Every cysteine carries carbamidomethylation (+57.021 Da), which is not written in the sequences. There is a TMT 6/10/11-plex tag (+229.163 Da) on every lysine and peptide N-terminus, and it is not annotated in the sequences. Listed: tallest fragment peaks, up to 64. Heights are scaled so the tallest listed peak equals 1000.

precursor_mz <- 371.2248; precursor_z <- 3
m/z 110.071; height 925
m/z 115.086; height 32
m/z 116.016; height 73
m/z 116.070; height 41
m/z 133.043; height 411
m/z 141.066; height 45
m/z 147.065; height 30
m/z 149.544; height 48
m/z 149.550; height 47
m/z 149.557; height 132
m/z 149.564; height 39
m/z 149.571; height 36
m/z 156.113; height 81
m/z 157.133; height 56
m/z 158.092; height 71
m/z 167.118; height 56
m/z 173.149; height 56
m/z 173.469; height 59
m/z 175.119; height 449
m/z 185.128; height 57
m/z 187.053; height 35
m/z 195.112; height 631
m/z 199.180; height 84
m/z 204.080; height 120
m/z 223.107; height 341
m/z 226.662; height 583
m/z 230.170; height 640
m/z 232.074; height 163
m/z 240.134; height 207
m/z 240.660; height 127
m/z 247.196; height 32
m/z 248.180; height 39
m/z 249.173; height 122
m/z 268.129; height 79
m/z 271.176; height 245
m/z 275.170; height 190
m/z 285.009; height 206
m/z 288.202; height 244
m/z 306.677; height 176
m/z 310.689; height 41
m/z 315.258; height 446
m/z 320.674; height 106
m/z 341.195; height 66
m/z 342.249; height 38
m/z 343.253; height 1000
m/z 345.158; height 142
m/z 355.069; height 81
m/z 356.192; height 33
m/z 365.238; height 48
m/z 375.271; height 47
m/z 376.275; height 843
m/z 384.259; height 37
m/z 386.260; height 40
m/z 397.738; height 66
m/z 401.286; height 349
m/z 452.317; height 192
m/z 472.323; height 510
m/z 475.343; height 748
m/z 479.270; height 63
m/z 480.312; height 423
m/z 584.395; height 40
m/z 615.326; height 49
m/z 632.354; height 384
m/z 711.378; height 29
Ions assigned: 175.119: y1; 288.202: y2; 401.286: y3; 472.323: y4; 632.354: y5; 343.253: b1; 480.312: b2; 240.660: b2^2; 320.674: b3^2; 711.378: b4; 356.192: b4^2; 158.092: y1-17; 271.176: y2-17; 384.259: y3-17; 615.326: y5-17; 315.258: a1; 452.317: a2; 157.133: internal AI-28; 185.128: internal AI; 204.080: internal CA-28; 232.074: internal CA; 345.158: internal CAI; 110.071: immonium H; 133.043: immonium C(cam); 230.170: intact tag
Peptide: LHCAIIR (prob. 0.99)
Modified residues: only the fixed ones
Molecular formula: C46[13C]4H87N14[15N]O11S
Mass error: -0.8 ppm
Cleavages seen: 6 of 6
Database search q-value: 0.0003
Source protein: Pre-rRNA-processing protein RIX1 (CTHT_0025150, G0S5R0)
Protein positions: 388-394
Observed mass: 1110.653 Da
Order not fixed by the main ion series: none

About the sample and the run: The sample is from Thermochaetoides thermophila. Recorded for this sample: strain: CGMCC 3.17990; material: mycelium; medium: CCM medium; time: 3 days growth; temperature: 30, 50 and 55 °C mixed in one TMT set; fraction: 13. Protease for the digest: trypsin. Recorded with HCD fragmentation (instrument: Q Exactive Plus).